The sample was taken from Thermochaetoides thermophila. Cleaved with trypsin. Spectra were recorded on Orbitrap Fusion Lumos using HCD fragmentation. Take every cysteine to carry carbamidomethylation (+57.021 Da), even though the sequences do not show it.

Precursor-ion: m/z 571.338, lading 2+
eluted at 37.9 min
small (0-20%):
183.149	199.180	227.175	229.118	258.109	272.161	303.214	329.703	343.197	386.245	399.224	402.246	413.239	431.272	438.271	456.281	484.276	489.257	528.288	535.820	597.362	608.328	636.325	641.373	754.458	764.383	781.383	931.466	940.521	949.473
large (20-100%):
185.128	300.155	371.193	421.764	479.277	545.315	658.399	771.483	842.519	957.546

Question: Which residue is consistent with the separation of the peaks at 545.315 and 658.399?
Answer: Peak-to-peak difference 113.084; matches leucine or isoleucine (L/I), residue mass 113.084.

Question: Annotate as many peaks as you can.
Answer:
  199.180 int. IL-CO
  227.175 int. IL
  258.109 b2
  303.214 y2
  329.703 y6++
  343.197 a3
  371.193 b3
  386.245 y7++
  431.272 y4
  456.281 a4
  484.276 b4
  528.288 y5-NH3
  545.315 y5
  597.362 b5
  641.373 y6-NH3
  658.399 y6
  754.458 y7-NH3
  771.483 y7

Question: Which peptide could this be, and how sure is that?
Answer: EQILLNGARK
Estimated probability: 0.99
Other candidates: n/a

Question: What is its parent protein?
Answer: Uncharacterized protein (CTHT_0059050, G0SD59, Chaetomium thermophilum), residues 587 to 596.

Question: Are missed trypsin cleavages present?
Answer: Total missed: 1 (after R9).

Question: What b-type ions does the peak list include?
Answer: b2, b3, b4 and b5.